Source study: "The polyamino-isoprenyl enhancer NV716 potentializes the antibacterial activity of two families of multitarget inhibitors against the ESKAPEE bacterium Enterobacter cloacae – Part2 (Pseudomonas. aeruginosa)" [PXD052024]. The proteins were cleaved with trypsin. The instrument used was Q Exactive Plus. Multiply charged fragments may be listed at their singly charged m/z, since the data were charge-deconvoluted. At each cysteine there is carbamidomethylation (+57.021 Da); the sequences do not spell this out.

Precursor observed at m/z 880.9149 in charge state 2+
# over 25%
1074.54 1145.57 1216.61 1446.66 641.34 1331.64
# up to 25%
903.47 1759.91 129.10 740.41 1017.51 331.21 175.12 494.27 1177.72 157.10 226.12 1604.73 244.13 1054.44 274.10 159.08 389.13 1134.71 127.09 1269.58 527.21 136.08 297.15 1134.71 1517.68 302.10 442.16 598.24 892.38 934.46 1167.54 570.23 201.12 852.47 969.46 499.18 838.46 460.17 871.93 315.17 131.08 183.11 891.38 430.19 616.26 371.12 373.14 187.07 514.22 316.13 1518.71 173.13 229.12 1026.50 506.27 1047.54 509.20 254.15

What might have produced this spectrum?
* GVSADDAAGNYVFYGVR [0.99]

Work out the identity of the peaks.
129.10 a_2, 131.08 SA-CO internal, 136.08 imm Y, 157.10 b_2, 159.08 SA internal, 175.12 y_1, 187.07 AD internal, 226.12 b_3-H2O, 244.13 b_3, 274.10 SAD internal, 297.15 b_4-H2O, 302.10 ADD internal, 315.17 b_4, 331.21 y_3, 373.14 ADDA internal, 389.13 SADD internal, 430.19 b_5, 494.27 y_4, 527.21 b_6-H2O, 598.24 b_7-H2O, 616.26 b_7, 641.34 y_5, 740.41 y_6, 903.47 y_7, 1017.51 y_8, 1074.54 y_9, 1145.57 y_10, 1216.61 y_11, 1331.64 y_12, 1446.66 y_13, 1604.73 y_15

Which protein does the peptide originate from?
Transketolase (tktA, A0A0F6U9A8), residues 394 to 410; number of other genes with the same peptide: 2.

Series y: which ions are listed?
y1, y3, y4, y5, y6, y7, y8, y9, y10, y11, y12, y13 and y15.

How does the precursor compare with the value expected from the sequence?
-0.7 ppm, based on a calculated m/z of 880.9156.

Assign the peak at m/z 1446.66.
That peak, m/z 1446.66, is y_13: the last 13 residues (DDAAGNYVFYGVR), charge 1+.